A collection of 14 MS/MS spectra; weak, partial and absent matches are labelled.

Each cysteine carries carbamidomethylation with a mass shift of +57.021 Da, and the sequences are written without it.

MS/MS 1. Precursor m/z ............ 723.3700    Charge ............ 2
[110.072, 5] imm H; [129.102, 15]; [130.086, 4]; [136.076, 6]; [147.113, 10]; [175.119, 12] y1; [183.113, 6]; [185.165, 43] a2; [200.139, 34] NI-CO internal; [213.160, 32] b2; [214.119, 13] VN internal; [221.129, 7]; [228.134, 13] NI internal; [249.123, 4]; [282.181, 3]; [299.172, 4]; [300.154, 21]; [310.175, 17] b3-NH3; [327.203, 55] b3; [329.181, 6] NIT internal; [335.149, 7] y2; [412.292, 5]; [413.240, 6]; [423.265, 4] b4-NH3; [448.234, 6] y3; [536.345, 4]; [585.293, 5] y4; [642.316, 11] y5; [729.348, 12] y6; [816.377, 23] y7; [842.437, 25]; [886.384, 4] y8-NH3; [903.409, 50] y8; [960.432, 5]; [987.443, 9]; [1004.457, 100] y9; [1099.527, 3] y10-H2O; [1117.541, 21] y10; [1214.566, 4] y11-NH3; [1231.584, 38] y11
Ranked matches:
#1 IVNITSSSGHLCR as its M+2 isotope, probable, 90%
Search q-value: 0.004
Observed mass: 1444.725 Da (M+2 peak)

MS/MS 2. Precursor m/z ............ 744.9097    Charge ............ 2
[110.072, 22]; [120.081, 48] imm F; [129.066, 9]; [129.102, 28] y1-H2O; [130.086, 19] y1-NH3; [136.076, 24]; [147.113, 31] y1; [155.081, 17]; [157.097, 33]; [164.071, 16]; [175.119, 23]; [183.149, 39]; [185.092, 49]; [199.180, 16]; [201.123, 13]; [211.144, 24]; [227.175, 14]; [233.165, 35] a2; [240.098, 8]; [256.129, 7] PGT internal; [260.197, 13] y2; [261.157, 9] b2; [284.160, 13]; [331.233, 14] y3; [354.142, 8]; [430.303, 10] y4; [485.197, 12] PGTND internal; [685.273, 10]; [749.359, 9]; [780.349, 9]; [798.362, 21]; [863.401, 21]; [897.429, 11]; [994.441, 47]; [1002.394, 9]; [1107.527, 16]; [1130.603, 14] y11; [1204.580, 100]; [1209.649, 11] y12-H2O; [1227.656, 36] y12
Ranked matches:
#1 FIPGTNDEAIVALK as its M+1 isotope, uncertain, 55%
#2 FIPGTDDQAIVALK as its M+1 isotope, outside chance, 35%
Another sequence also explains some of the peaks.
Observed mass: 1487.805 Da (M+1 peak)

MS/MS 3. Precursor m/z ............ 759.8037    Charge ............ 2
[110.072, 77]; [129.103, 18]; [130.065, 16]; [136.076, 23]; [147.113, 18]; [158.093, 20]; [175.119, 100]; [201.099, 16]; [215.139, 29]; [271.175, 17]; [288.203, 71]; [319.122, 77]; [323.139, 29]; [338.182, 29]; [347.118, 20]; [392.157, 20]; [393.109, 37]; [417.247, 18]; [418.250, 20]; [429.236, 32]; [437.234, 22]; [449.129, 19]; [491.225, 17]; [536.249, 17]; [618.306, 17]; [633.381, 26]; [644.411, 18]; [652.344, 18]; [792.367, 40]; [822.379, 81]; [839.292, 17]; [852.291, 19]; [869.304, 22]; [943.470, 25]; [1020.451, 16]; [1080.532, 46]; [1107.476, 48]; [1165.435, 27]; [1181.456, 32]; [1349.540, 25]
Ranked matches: unknown
Observed mass: 1517.593 Da

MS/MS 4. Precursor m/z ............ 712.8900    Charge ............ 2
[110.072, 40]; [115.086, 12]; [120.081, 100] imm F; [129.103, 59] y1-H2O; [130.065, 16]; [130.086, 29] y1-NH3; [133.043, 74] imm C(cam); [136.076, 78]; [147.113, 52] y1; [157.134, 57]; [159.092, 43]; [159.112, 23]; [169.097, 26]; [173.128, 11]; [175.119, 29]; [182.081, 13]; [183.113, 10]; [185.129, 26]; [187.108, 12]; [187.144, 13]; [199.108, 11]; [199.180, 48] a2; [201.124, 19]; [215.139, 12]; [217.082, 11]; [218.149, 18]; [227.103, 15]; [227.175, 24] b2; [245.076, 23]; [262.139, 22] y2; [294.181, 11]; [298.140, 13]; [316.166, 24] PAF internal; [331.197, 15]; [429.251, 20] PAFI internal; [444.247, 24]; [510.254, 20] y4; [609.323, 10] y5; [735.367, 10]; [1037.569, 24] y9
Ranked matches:
#1 LLCPAFIVTFDK as its M+1 isotope, secure, 99%
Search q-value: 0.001
Observed mass: 1423.765 Da (M+1 peak)

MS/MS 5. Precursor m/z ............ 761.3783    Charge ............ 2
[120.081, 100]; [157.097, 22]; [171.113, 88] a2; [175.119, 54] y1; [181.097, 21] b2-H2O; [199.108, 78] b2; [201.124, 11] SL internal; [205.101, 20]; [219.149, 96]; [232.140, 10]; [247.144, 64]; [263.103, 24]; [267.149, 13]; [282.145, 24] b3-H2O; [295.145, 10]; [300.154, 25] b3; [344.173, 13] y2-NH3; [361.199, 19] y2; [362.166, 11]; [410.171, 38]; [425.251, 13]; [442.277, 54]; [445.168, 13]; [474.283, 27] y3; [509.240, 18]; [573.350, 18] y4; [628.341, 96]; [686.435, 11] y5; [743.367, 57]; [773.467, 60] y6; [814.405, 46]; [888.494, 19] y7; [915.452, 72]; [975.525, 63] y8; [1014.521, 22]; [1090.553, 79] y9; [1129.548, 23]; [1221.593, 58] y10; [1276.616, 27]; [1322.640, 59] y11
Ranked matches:
#1 TPTMDSDSLVLWR as its M+1 isotope, secure, 99%
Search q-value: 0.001
Observed mass: 1520.742 Da (M+1 peak)

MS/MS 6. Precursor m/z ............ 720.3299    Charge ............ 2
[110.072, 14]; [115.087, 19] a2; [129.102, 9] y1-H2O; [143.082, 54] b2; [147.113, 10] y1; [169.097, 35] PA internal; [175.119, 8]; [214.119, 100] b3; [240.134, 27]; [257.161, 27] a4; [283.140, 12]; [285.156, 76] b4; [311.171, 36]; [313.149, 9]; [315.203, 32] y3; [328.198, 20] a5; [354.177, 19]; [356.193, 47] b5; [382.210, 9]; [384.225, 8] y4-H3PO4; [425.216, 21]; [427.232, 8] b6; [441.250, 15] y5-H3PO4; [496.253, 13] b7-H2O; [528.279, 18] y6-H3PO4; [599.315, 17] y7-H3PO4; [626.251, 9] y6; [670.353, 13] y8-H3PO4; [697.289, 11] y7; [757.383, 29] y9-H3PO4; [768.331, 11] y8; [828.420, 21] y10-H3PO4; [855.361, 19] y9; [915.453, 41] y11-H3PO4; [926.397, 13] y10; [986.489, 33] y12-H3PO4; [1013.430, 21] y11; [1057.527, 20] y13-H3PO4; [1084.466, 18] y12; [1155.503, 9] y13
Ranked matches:
#1 AAAAAASASAASGS(+79.97)PAK, secure, 98%
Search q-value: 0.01
Observed mass: 1438.645 Da

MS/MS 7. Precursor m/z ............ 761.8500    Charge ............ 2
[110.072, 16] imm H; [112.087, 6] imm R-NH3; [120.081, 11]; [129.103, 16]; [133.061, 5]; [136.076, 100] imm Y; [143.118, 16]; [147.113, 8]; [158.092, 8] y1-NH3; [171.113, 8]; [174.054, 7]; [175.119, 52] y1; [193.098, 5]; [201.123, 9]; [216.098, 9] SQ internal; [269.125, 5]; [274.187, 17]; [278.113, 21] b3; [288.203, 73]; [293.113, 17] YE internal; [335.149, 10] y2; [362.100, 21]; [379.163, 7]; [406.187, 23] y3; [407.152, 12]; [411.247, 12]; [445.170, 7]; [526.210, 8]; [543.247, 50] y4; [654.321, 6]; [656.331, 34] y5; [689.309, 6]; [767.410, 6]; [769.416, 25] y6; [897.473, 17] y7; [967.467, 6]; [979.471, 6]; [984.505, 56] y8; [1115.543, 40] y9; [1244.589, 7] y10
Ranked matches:
#1 GGYEMSQLIHACR as its M+1 isotope, secure, 99%
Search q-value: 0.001
Observed mass: 1521.685 Da (M+1 peak)

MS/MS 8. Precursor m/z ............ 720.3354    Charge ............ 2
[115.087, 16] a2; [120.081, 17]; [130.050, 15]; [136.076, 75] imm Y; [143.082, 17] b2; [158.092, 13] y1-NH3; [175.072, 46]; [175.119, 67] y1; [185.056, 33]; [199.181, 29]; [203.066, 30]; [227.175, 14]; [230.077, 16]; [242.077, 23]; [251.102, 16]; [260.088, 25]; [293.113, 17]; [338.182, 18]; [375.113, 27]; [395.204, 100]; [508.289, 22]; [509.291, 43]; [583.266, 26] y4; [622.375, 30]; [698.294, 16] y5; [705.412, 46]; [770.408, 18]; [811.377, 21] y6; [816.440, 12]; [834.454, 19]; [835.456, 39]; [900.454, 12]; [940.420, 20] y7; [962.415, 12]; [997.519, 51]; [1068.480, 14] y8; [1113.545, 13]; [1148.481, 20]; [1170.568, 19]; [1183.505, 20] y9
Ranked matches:
#1 AALDQELDNYMR as its M+1 isotope, secure, 99%
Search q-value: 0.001
Observed mass: 1438.656 Da (M+1 peak)

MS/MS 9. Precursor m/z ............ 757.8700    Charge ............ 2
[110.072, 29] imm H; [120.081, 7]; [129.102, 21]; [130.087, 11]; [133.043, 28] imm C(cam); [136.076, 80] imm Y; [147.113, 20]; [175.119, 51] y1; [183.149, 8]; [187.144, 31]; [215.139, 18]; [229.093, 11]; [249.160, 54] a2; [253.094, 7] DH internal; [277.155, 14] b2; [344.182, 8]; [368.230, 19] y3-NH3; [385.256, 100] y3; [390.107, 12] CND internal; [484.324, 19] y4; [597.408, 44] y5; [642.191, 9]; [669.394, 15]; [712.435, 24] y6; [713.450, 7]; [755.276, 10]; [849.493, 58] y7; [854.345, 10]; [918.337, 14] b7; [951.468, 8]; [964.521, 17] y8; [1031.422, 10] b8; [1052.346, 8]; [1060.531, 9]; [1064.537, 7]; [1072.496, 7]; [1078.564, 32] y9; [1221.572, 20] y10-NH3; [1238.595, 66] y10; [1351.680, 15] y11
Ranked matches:
#1 YLCNDHDLVPIR, probable, 90%
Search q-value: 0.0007
Observed mass: 1513.725 Da

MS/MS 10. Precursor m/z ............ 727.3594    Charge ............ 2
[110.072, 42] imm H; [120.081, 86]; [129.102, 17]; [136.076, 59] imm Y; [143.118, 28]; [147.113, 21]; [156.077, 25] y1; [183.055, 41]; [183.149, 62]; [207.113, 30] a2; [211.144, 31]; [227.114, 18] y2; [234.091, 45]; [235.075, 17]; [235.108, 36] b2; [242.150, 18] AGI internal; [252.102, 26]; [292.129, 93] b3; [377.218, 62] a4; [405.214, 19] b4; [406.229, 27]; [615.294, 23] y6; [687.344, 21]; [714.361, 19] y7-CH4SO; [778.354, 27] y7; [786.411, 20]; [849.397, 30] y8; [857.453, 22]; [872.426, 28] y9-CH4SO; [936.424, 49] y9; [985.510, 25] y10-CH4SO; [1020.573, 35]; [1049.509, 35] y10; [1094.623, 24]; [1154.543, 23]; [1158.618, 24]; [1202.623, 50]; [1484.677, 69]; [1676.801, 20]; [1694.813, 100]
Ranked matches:
#1 YAGILSAYGM(+15.99)ALAH, secure, 99%
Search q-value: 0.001
Observed mass: 1452.704 Da
Peptide ends: one end was not made by the enzyme

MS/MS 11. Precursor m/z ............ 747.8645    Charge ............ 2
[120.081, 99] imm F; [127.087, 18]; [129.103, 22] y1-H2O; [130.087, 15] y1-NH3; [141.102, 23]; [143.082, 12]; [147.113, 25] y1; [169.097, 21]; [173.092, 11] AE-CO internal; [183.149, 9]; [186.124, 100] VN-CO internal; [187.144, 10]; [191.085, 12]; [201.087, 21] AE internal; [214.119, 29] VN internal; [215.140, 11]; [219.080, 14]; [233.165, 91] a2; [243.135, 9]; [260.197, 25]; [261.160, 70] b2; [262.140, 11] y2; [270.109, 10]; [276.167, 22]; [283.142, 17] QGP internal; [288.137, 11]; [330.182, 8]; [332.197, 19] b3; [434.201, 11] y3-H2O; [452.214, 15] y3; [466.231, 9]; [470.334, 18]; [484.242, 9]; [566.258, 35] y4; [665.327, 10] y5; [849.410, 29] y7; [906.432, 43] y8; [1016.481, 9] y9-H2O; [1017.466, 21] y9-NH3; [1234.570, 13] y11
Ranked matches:
#1 FLAEQGPSVNW(+3.99)DK, probable, 90%
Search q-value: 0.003
Observed mass: 1493.714 Da

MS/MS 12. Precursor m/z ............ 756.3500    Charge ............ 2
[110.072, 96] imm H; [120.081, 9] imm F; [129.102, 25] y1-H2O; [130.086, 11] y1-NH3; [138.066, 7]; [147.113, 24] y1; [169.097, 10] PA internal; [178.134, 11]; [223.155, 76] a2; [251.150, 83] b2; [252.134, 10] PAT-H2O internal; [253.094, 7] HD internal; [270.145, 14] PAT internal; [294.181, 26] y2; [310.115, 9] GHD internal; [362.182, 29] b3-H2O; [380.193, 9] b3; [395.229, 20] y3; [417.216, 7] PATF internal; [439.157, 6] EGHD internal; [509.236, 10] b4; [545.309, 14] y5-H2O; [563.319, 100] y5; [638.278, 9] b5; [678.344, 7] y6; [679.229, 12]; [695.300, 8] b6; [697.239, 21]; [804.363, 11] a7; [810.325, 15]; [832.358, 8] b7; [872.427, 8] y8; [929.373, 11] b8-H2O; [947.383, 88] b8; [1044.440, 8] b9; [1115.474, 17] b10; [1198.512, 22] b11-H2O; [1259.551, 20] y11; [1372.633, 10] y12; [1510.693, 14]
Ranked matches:
#1 HLEEEGHDPATFK as its M+2 isotope, probable, 90%
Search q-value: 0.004
Observed mass: 1510.685 Da (M+2 peak)

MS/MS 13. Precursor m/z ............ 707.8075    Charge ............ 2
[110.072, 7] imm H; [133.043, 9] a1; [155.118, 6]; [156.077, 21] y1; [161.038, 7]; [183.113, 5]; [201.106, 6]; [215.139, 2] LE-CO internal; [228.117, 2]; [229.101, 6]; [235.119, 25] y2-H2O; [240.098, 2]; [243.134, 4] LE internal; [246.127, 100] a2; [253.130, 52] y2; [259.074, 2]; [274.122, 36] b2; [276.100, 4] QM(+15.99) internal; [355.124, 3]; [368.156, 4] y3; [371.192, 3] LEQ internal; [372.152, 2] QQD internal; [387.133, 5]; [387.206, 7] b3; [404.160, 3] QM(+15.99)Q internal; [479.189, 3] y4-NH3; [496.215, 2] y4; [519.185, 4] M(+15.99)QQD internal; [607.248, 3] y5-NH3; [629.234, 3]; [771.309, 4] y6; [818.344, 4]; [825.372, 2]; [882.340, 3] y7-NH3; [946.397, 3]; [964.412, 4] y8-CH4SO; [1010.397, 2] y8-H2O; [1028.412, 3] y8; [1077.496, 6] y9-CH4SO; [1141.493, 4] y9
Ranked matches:
#1 CILEQM(+15.99)QQDPH, secure, 99%
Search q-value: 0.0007
Observed mass: 1413.600 Da
Peptide ends: one end was not made by the enzyme

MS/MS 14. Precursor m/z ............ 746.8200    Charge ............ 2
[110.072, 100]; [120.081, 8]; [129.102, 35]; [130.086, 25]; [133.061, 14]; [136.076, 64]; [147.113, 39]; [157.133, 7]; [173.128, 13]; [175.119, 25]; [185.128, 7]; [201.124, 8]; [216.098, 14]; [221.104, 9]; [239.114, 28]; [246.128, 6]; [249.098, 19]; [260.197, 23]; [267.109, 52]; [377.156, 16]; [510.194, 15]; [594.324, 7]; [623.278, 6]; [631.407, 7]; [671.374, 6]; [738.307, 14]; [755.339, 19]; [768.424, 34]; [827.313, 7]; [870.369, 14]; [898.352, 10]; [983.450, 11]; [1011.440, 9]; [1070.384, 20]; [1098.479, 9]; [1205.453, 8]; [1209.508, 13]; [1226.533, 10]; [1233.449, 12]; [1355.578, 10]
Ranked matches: no peptide assigned
Observed mass: 1491.625 Da

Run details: Species listed for the study: Spodoptera frugiperda and Trichoplusia ni. Protein cleavage by trypsin. Fragment m/z values are singly charged equivalents where a charge could be assigned, and as recorded otherwise.